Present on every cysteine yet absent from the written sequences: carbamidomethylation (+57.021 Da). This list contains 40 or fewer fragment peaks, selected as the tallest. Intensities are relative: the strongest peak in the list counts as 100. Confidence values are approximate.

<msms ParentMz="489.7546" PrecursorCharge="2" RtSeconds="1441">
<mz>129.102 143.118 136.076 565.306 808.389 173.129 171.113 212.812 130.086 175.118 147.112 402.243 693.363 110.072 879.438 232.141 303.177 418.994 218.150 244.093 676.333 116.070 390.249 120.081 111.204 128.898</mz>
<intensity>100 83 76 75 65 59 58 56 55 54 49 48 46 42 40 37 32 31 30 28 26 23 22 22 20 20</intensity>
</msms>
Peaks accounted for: y1 (175.118), y2 (232.141), y3 (303.177), y4 (402.243), y5 (565.306), y6 (693.363), y7 (808.389), y8 (879.438), b2 (171.113), b6 (676.333), a2 (143.118), internal DQ (244.093), imm. Y (136.076)
Putative IDs:
#1 VADQYVAGR: 0.99
Modified residues: none
Molecular formula: C42H67N13O14
Mass error: +1.6 ppm
Bond coverage: 8 of 8
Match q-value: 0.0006

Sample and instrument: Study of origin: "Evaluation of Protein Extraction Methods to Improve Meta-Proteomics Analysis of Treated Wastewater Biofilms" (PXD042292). Digestion: trypsin. Acquisition instrument: Q Exactive HF.